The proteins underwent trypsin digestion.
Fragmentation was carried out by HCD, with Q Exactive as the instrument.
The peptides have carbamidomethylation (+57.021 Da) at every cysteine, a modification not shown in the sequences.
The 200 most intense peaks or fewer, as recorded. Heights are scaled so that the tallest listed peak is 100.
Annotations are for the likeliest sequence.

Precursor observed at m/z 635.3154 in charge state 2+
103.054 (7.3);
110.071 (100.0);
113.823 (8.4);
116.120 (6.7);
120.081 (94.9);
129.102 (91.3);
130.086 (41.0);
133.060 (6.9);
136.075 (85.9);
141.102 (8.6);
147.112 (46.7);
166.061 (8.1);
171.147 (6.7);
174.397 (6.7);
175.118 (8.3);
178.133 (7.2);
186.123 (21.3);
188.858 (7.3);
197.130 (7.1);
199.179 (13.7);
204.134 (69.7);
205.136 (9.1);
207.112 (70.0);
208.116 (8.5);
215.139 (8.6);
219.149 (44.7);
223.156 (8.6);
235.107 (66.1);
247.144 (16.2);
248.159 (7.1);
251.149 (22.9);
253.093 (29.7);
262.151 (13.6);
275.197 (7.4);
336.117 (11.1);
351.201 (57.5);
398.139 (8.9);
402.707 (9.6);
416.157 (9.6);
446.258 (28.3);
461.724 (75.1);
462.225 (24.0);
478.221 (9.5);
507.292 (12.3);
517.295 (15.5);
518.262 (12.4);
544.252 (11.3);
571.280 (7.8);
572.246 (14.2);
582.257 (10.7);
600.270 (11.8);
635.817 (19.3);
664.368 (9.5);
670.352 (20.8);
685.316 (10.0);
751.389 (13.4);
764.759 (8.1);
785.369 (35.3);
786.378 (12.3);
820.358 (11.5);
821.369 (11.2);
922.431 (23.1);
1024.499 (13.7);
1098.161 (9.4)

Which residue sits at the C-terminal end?
Lysine (K).

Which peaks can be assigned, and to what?
147.11 -> y1, 204.13 -> y2, 351.20 -> y3, 507.29 -> y5, 670.35 -> y6, 785.37 -> y7, 922.43 -> y8, 461.72 -> y8^2, 518.26 -> y9^2, 235.11 -> b2, 600.27 -> b5, 820.36 -> b7, 129.10 -> y1-H2O, 130.09 -> y1-NH3, 186.12 -> y2-H2O, 582.26 -> b5-H2O, 207.11 -> a2, 219.15 -> internal VF-CO, 223.16 -> internal LH-CO, 247.14 -> internal VF, 251.15 -> internal LH, 253.09 -> internal HD, 336.12 -> internal DYG, 416.16 -> internal HDY, 110.07 -> imm. H, 120.08 -> imm. F, 136.08 -> imm. Y, 205.14 -> y2 isotope, 208.12 -> a2 isotope, 462.23 -> y8^2 isotope, 786.38 -> y7 isotope, 821.37 -> b7 isotope

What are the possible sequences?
{"AYLHDYGVFGK": "99%"}

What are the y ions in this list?
y1, y2, y3, y5, y6, y7, y8 and y9.

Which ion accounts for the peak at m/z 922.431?
m/z: 922.431 | Ion: y8 | Description: the last 8 residues (HDYGVFGK), charge 1+

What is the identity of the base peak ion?
m/z 110.071 represents imm. H, namely the immonium ion of histidine.

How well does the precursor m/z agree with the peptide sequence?
The error is -2.1 ppm, given a calculated m/z of 635.3168.